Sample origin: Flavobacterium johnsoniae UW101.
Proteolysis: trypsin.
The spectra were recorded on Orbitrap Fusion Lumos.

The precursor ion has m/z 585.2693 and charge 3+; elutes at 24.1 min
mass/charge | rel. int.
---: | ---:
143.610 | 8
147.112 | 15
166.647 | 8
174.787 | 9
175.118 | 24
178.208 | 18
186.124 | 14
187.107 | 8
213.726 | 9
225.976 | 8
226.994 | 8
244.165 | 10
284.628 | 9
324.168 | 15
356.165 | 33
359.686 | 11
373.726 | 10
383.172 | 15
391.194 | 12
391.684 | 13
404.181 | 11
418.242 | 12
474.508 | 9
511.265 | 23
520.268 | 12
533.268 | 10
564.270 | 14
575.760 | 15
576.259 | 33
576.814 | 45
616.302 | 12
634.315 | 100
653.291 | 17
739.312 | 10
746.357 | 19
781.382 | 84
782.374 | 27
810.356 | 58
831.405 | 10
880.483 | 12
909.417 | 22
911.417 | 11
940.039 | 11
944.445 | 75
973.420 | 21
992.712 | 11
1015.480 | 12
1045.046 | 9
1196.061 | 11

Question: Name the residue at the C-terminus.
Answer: K (lysine).

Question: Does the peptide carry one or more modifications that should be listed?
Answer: Yes - oxidation on M3.

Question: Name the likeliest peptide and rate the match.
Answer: TGM[Oxidation]RNYAYFTDRDK (99%)

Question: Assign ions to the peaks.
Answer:
147.112	y1
418.242	y3
533.268	y4
634.315	y5
781.382	y6
391.194	y6^2
944.445	y7
1015.480	y8
576.259	b5
739.312	b6
810.356	b7
973.420	b8
616.302	y5-H2O
746.357	b7-CH4SO
909.417	b8-CH4SO

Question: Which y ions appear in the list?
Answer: y1, y3, y4, y5, y6, y7 and y8.